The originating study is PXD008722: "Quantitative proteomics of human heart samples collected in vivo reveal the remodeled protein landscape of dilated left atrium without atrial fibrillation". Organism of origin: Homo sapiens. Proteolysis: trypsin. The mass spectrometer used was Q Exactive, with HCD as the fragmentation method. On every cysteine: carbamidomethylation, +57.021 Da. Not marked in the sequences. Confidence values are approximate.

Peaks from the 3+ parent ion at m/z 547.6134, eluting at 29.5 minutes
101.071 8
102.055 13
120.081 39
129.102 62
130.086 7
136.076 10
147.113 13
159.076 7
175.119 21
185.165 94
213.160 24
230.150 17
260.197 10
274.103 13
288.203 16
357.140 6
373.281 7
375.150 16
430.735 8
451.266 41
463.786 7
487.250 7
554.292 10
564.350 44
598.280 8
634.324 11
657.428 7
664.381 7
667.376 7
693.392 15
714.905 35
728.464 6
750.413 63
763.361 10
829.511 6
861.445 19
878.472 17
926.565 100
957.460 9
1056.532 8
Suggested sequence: KKN(deam)DFEQGELYLR
Conf.: probable
Modified residues: deamidation on N3
Monoisotopic mass: 1639.8206 Da
Bonds covered: 10 of 12
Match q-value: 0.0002
Protein: Serine beta-lactamase-like protein LACTB, mitochondrial (LACTB, P83111)
Residues: 283-295
Protein's organism: Homo sapiens
Measured neutral mass: 1639.818 Da
Order not fixed by the main ion series: N3-D4
Peak annotations: 101.07 Imm-Q | 102.06 Imm-E | 120.08 Imm-F | 129.10 b2++ | 136.08 Imm-Y | 175.12 y1 | 288.20 y2 | 430.74 y7-H2O++ | 451.27 y3 | 487.25 b4 | 564.35 y4 | 634.32 b5 | 693.39 y5 | 750.41 y6 | 763.36 b6 | 861.45 y7-NH3 | 878.47 y7